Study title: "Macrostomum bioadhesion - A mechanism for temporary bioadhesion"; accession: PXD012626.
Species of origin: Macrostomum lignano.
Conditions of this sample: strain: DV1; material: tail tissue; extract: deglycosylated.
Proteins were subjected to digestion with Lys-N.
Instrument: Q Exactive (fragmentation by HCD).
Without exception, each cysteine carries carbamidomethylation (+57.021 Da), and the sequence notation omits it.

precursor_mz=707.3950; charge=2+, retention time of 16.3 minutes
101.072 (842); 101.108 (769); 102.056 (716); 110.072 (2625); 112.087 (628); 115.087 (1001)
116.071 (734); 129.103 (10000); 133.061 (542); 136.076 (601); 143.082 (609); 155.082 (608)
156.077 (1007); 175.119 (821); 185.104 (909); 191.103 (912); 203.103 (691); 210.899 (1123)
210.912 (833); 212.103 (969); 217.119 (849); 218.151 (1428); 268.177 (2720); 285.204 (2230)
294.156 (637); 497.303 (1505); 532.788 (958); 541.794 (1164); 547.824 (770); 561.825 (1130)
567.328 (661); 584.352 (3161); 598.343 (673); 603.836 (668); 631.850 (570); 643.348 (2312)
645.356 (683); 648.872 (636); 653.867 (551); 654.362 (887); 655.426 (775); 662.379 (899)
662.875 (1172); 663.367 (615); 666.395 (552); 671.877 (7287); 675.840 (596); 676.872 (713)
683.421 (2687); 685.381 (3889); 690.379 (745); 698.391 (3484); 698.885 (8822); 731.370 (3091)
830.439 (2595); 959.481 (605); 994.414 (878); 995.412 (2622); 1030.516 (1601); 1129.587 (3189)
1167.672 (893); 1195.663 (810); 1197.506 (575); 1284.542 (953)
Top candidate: KRVAEVPGRETTA [99%]
Modifications: none; Molecular formula: C59H104N20O20; Theoretical neutral mass: 1412.7736 Da; Precursor mass error: +1.3 ppm; Matched intensity: 48%; Cleavages seen: 10 of 12; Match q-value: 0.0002; Residues the ladder does not order: P7-R9
What each peak is: 101.108: a1; 102.056: E immonium; 112.087: R-17 immonium; 155.082: PG internal; 191.103: y2; 203.103: TT internal; 268.177: b2-17; 285.204: b2; 497.303: b9^2; 561.825: b10^2; 567.328: b5-17; 584.352: b5; 603.836: b11-17^2; 643.348: y12^2; 653.867: b12-18^2; 654.362: b12-17^2; 655.426: a6; 662.875: b12^2; 666.395: b6-17; 683.421: b6; 698.391: precursor-18^2; 698.885: precursor-17^2; 731.370: y7; 830.439: y8; 959.481: y9; 1030.516: y10; 1129.587: y11